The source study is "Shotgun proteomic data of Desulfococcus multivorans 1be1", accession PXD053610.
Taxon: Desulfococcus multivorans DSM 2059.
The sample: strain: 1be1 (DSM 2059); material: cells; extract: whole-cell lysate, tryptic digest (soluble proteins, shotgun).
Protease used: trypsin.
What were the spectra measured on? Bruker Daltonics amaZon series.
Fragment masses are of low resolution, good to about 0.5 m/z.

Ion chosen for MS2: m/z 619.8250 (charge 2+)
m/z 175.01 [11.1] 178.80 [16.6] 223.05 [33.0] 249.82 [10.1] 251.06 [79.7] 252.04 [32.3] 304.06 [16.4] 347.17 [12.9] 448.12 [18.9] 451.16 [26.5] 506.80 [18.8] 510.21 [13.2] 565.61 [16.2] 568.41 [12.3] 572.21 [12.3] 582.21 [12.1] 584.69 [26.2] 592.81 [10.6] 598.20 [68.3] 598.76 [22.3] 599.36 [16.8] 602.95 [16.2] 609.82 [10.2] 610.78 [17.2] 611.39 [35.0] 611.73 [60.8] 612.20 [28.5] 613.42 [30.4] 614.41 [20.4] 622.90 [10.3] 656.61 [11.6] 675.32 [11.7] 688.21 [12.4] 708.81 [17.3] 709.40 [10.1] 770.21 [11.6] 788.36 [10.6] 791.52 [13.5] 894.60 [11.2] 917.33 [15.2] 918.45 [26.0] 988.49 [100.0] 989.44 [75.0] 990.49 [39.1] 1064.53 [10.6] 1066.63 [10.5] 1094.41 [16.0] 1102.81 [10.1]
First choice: HIAEINITGDR (confidence 0.99)
Modified residues: none
Chemical formula: C52H87N17O18
Theoretical neutral mass: 1237.6415 Da
Explained intensity: 45%
Cleavages seen: 7 of 10
Protein's organism: Desulfococcus multivorans
Measured neutral mass: 1237.635 Da
Ions assigned:
* 175.01 = y1+
* 347.17 = y3+
* 448.12 = y4+
* 675.32 = y6+
* 788.36 = y7+
* 917.33 = y8+
* 988.49 = y9+
* 251.06 = b2+
* 451.16 = b4+
* 791.52 = b7+
* 1064.53 = b10+
* 304.06 = b3-H2O+
* 223.05 = a2+
* 610.78 = parent-H2O++
* 611.73 = parent-NH3++
* 989.44 = y9+ isotope